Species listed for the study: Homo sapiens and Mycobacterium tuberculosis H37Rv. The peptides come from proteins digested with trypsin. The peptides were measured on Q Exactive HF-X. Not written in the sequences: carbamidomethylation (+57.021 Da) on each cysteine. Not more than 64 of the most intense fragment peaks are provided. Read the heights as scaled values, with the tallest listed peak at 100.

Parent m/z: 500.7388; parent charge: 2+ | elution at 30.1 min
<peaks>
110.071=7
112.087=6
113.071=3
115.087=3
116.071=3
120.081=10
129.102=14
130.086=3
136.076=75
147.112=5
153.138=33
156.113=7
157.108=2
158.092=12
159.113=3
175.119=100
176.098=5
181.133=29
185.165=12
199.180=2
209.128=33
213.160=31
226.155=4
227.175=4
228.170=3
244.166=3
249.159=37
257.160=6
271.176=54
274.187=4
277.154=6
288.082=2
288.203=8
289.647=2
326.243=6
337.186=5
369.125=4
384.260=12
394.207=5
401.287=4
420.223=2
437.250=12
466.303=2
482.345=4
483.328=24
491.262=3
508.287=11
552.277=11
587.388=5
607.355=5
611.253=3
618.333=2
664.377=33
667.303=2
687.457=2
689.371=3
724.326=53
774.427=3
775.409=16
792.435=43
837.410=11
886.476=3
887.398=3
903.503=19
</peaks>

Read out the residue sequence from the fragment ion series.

Precursor neutral mass is 999.463 Da (m/z 500.7388, charge state 2+).

The y series goes from the C-terminus, and its starting value is water plus a proton (19.018):
y1 175.119: +156.101 = R
y2 274.187: +99.068 = V
y3 437.250: +163.063 = Y
y4 552.277: +115.027 = D
y5 667.303: +115.026 = D
y6 724.326: +57.023 = G
y7 837.410: +113.084 = L/I
Delta mass, final y ion to intact peptide (MH+): 163.06 = Y

Assigned peptide YLGDDYVR, theoretical mass 999.466 Da. Note that the steps do not separate L from I.

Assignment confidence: 0.99
Peak assignments: y1 175.12 | imm(Y) 136.08 | y6 724.33 | a2 249.16 | y3 437.25 | y1-NH3 158.09 | y4 552.28 | y7 837.41 | b2 277.15 | y2-NH3 257.16 | imm(R-NH3) 112.09 | y2 274.19 | y1-H2O 157.11 | y5 667.30 | int. GDD 288.08 | y3-NH3 420.22